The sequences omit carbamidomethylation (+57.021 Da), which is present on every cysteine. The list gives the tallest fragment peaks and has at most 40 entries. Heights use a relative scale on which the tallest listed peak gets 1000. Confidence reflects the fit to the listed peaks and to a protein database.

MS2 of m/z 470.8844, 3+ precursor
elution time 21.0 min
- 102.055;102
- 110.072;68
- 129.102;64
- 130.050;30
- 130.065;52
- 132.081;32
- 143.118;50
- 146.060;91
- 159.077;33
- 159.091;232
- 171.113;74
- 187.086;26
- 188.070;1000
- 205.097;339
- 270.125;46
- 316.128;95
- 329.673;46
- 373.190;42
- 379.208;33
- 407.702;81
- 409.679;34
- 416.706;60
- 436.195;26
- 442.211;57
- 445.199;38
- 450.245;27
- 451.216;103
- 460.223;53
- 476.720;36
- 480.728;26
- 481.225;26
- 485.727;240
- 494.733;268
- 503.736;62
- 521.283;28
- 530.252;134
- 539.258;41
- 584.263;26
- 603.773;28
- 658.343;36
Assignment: VAAHAAHSSSSAEW - very high
PTMs: none; Precursor mass error: -0.7 ppm; Matched intensity: 53%; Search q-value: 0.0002; Protein: Rap guanine nucleotide exchange factor 4 (RAPGEF4, Q8WZA2); Location: 2-15; Organism: Homo sapiens; Observed mass: 1409.631 Da; Stretches of unproven order: V1-A2, A3-H4
Ions assigned: {"205.097": "y1", "494.733": "b11-H2O++", "159.091": "Imm-W", "530.252": "b12-H2O++", "451.216": "b10-H2O++", "102.055": "Imm-E", "316.128": "y2-H2O", "407.702": "b9-H2O++", "171.113": "b2", "110.072": "Imm-H", "503.736": "b11++", "416.706": "b9++", "460.223": "b10++", "143.118": "a2", "329.673": "b7++", "373.190": "b8++", "539.258": "b12++", "658.343": "b7", "379.208": "b4", "159.077": "internal-SA", "603.773": "b13++", "521.283": "b6", "450.245": "b5", "187.086": "y1-H2O"}

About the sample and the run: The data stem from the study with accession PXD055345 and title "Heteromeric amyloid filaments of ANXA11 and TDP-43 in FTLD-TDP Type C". The sample was sourced from Homo sapiens. Recorded for this sample: material: prefrontal cortex, sarkosyl-insoluble filament extract; clinical group: FTLD-TDP type C; extract: sarkosyl-insoluble, chymotrypsin digest; fraction: 1. The sample was digested using chymotrypsin. MS instrument: Q Exactive Plus | fragmentation: HCD.